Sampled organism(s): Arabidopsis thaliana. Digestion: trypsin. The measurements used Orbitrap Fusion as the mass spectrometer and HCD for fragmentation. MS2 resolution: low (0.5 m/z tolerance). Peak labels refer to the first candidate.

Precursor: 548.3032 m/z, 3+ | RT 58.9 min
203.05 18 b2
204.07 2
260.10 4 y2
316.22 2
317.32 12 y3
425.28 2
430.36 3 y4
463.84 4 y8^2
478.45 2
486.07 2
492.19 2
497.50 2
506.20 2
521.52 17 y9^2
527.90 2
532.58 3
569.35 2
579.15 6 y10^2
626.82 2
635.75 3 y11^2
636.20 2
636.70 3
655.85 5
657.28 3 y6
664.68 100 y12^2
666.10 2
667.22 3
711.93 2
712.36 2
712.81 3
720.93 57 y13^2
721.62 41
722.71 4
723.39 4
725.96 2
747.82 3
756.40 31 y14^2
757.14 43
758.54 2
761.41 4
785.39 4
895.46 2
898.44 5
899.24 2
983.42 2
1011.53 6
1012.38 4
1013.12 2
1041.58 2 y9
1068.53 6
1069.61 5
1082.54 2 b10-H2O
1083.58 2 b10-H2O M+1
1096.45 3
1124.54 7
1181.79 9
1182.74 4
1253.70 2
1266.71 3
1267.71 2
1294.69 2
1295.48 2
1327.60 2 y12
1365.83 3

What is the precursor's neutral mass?
1641.888 Da, calculated as (m/z − 1.00728) × 3.

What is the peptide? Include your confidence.
MAIGNDDRLNLIGIK (confident, 99%)

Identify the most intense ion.
m/z 664.68: y12^2, the last 12 residues (GNDDRLNLIGIK), charge 2+.